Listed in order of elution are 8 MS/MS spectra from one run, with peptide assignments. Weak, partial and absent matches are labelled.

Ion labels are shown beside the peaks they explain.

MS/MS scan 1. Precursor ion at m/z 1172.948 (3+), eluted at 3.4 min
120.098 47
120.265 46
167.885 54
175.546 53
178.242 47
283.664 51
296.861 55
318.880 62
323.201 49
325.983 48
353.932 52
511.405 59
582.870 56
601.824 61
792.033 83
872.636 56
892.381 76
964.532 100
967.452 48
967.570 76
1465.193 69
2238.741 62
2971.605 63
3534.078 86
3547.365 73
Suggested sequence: unidentified

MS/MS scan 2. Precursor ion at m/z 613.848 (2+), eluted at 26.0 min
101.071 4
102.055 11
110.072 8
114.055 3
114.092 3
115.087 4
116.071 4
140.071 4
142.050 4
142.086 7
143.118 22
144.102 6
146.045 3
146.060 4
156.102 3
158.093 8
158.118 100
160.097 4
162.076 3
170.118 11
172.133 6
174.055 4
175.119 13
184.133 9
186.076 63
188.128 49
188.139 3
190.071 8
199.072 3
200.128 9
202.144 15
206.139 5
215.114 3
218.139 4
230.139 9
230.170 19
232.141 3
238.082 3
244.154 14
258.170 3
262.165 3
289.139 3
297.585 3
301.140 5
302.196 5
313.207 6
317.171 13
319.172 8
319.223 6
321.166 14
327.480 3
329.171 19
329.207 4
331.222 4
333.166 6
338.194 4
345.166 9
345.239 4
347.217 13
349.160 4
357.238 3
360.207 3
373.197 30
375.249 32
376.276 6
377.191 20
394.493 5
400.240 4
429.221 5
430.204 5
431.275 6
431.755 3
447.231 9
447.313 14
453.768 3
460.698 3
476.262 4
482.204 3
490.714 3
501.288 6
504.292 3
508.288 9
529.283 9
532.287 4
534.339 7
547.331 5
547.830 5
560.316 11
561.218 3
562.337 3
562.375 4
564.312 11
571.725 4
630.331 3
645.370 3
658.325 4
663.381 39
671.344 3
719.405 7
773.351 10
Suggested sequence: no peptide assigned

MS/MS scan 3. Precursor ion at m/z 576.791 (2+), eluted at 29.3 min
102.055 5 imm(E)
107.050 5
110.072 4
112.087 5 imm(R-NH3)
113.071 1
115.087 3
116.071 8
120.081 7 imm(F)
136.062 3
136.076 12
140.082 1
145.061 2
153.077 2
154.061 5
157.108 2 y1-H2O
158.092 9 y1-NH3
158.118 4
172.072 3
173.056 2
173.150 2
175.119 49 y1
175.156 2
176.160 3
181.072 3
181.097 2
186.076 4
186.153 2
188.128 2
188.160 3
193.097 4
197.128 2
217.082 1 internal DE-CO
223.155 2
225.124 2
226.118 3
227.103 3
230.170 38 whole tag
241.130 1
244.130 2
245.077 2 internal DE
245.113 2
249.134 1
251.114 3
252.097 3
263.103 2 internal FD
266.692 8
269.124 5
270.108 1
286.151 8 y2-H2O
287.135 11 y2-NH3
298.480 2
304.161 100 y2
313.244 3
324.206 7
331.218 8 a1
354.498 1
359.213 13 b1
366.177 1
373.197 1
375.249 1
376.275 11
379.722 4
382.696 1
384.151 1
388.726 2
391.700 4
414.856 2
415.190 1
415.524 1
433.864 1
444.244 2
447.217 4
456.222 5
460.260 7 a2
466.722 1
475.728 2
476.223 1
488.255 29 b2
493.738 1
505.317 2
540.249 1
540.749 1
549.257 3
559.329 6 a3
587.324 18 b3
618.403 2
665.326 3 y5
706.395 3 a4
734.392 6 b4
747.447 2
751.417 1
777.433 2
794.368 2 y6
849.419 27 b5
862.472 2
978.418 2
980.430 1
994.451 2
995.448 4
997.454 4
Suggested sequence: (tmt)-EEVFDER
Posterior probability: 98%
PTMs: a TMT 6/10/11-plex tag on the N-terminus

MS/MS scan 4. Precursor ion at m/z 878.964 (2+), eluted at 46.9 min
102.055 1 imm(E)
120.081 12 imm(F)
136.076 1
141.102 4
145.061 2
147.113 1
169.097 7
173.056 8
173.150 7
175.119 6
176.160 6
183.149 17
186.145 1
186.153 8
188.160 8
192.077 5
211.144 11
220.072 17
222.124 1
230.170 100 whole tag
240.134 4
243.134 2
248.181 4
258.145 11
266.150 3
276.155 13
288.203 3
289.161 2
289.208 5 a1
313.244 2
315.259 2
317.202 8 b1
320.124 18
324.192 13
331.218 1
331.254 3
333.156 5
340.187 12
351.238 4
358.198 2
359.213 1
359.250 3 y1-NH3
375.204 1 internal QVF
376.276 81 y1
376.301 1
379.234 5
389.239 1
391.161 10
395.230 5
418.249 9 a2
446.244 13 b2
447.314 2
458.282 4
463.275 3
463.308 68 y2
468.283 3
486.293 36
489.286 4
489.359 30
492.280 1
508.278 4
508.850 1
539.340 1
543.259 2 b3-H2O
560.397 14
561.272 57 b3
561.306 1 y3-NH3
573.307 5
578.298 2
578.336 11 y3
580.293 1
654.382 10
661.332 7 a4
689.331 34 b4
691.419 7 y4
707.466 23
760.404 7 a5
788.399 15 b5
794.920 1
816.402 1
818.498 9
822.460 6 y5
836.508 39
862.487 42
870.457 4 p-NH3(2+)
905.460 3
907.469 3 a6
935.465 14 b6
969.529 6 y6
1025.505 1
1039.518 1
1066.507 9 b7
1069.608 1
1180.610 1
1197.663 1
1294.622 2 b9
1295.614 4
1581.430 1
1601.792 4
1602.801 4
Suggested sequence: (tmt)-SEDQVFMIDSK(tmt)
Posterior probability: 99%
PTMs: a TMT 6/10/11-plex tag on the N-terminus and a TMT 6/10/11-plex tag on K11

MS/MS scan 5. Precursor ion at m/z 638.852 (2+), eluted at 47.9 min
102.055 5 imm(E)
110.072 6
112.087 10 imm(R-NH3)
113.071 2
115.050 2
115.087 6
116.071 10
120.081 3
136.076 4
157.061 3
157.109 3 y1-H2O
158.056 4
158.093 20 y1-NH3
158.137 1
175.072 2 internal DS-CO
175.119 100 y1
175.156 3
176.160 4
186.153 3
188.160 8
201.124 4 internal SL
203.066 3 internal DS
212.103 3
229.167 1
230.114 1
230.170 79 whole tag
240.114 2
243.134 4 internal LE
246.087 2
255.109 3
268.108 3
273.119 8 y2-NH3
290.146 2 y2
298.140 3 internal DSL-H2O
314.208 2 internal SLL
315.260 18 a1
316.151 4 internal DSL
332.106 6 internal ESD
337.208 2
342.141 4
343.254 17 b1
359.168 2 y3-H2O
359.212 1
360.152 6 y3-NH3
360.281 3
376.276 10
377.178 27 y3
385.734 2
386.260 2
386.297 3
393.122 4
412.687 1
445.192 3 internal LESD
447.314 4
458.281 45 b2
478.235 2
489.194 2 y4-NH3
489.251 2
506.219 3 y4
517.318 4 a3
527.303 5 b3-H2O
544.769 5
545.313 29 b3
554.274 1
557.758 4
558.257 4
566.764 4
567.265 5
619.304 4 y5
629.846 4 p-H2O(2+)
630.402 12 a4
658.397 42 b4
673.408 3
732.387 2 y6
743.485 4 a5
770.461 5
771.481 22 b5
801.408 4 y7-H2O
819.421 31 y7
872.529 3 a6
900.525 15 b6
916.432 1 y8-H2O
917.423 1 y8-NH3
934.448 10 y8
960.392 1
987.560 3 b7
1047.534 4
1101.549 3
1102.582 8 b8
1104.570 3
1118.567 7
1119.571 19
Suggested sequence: (tmt)-IDSLLESDR
Posterior probability: 99%
PTMs: a TMT 6/10/11-plex tag on the N-terminus

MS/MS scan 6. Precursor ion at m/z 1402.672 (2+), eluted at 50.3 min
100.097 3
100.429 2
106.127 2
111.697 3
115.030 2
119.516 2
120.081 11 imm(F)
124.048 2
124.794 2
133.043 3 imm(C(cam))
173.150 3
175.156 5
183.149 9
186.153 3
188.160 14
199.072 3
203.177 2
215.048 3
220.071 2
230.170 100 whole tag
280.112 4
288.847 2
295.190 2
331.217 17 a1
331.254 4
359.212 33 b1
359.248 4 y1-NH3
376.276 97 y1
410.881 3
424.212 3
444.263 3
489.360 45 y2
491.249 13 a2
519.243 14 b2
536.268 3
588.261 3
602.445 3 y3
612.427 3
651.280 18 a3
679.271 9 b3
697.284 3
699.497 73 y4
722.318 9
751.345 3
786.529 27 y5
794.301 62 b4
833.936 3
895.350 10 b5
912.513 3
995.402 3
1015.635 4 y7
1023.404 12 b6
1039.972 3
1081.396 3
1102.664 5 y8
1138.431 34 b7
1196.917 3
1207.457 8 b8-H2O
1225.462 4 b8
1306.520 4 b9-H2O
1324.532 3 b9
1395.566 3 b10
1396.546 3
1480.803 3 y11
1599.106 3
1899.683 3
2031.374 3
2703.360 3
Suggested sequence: (tmt)-EC(cam)C(cam)DTQDSVAC(cam)FSTQSPLLK(tmt)
Posterior probability: 99%
PTMs: a TMT 6/10/11-plex tag on the N-terminus, carbamidomethylation on C2, carbamidomethylation on C3, carbamidomethylation on C11 and a TMT 6/10/11-plex tag on K20

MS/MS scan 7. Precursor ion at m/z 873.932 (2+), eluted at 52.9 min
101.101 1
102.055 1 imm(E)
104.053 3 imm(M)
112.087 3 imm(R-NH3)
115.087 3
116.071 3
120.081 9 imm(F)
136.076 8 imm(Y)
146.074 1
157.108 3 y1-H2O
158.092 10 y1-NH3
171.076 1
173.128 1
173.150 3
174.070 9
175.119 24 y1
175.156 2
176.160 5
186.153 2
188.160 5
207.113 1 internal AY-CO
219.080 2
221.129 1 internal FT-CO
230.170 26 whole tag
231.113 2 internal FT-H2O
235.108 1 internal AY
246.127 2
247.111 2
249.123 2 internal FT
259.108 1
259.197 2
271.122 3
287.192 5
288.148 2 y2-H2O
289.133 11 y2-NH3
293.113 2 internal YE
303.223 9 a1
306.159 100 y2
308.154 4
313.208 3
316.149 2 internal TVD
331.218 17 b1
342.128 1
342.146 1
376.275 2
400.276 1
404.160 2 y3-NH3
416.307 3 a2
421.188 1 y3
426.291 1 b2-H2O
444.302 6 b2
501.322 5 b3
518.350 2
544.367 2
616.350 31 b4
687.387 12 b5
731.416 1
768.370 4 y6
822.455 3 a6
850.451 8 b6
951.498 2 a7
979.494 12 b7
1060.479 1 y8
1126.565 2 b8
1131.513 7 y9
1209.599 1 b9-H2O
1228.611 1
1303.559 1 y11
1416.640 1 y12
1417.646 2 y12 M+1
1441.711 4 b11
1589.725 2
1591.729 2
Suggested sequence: (tmt)-TLGDAYEFTVDMR
Posterior probability: 99%
PTMs: a TMT 6/10/11-plex tag on the N-terminus

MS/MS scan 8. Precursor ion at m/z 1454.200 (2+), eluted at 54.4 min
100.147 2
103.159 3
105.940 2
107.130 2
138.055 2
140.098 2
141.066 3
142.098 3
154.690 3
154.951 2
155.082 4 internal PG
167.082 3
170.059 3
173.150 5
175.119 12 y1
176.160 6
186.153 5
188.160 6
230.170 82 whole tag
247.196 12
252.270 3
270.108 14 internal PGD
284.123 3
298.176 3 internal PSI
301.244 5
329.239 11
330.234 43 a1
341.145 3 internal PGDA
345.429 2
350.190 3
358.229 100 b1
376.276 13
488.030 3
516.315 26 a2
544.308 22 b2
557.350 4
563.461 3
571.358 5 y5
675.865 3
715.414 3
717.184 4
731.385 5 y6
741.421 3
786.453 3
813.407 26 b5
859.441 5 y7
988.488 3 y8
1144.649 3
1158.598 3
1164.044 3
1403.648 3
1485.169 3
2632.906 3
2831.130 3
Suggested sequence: (tmt)-QWPGDAVEM(ox)EM(ox)ATVLEQC(cam)PSIVR
Posterior probability: 90%
PTMs: a TMT 6/10/11-plex tag on the N-terminus, oxidation on M9, oxidation on M11 and carbamidomethylation on C18

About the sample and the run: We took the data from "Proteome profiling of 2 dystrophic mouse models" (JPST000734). The sample was prepared from Mus musculus. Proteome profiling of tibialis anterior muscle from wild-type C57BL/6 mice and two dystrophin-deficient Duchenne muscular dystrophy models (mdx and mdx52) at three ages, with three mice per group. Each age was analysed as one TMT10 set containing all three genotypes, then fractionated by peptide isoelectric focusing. Sample details: strain: C57BL/6 background; material: tibialis anterior muscle; health: mixed: healthy and Duchenne muscular dystrophy models; time: 80 weeks of age; multiplexed genotypes: wild type, mdx, mdx52 (3 mice each); fraction: IEF fraction 16. Proteolytic enzyme: trypsin. Setup: Q Exactive, HCD.